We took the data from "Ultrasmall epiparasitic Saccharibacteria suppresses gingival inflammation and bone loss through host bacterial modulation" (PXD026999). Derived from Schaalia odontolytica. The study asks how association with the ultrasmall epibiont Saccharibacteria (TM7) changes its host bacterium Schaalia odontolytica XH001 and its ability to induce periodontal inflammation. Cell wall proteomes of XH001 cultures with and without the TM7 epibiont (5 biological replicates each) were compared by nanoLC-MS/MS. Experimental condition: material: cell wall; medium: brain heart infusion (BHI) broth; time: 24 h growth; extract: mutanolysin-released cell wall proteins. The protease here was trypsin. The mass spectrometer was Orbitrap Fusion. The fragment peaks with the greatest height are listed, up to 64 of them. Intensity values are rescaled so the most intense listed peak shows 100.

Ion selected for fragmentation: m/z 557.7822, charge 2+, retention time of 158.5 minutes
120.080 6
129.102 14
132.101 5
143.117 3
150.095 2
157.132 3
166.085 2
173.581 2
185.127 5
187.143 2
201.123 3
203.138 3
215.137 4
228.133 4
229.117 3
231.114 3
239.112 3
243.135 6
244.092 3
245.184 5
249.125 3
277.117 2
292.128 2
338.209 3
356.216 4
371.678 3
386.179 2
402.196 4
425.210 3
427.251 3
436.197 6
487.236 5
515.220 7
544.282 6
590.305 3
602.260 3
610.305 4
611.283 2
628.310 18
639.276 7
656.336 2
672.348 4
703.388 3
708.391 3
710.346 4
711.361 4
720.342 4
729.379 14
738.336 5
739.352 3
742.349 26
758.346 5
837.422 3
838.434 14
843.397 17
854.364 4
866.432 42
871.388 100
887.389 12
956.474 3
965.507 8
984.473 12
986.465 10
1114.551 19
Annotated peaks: 249.125: y2, 386.179: y3, 487.236: y4, 602.260: y5, 758.346: y7, 887.389: y8, 986.465: y9, 729.379: b7, 866.432: b8, 965.507: b9, 231.114: y2-H2O, 711.361: b7-H2O, 425.210: b8-NH3++, 838.434: a8, 1114.551: precursor
Sequences that fit:
#1 KVEGVDTHVM (prob. 99%)
Modifications: none
Formula: C47H79N13O16S
Monoisotopic mass: 1113.5488 Da
Error: +0.9 ppm
Intensity explained: 30%
Bond coverage: 8 of 9
Residues the ladder does not order: G4-V5